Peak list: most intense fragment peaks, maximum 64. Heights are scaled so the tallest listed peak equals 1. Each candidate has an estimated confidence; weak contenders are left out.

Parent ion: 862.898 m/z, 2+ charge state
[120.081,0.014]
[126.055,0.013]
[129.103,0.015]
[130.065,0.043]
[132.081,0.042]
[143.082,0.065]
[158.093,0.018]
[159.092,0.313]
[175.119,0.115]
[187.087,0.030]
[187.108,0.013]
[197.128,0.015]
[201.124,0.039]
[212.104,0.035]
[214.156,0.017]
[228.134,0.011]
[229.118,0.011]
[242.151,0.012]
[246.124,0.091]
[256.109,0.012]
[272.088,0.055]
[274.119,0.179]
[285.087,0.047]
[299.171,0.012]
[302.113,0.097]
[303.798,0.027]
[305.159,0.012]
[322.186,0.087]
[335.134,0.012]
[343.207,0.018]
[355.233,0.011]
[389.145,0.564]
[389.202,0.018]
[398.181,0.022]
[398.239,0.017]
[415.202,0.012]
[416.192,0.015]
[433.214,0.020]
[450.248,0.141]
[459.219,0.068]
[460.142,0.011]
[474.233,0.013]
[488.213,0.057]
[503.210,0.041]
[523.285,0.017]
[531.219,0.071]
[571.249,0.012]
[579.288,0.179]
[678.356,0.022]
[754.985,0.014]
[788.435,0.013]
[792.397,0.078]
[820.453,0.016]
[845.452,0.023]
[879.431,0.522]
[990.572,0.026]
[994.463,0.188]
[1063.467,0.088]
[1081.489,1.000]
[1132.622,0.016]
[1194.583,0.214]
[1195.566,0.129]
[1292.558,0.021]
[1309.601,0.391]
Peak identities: 120.081 immonium F, 143.082 b1+, 158.093 y1-NH3+, 159.092 immonium W, 175.119 y1+, 201.124 IS internal, 212.104 b2-H2O+, 229.118 DI internal, 246.124 SW-CO internal, 256.109 SW-H2O internal, 274.119 SW internal, 302.113 WD internal, 305.159 y2-NH3+, 322.186 y2+, 389.145 SWD internal, 398.181 b3-H2O+, 416.192 b3+, 433.214 y3-NH3+, 450.248 y3+, 531.219 b4+, 579.288 y4+, 678.356 y5+, 792.397 y6+, 879.431 y7+, 994.463 y8+, 1081.489 y9+, 1194.583 y10+, 1309.601 y11+
Hits:
* (carb)-VSWDISDSNVEQFR | 85%
Mods: carbamylation on the N-terminus | Elemental formula: C74H109N21O27 | Explained intensity: 82% | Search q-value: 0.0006 | Source protein: Collagen alpha-1(XIV) chain (Col14a1, Q80X19) | Organism: Mus musculus | Observed mass: 1723.781 Da

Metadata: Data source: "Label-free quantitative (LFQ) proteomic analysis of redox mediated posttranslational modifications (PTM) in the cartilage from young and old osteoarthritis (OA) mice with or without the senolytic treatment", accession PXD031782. Sample source (organism): Mus musculus. The sample: strain: C57BL/6; material: knee joint cartilage; health: osteoarthritis (anterior cruciate ligament transection). Protease: trypsin. The experiment used Q Exactive HF as its mass spectrometer.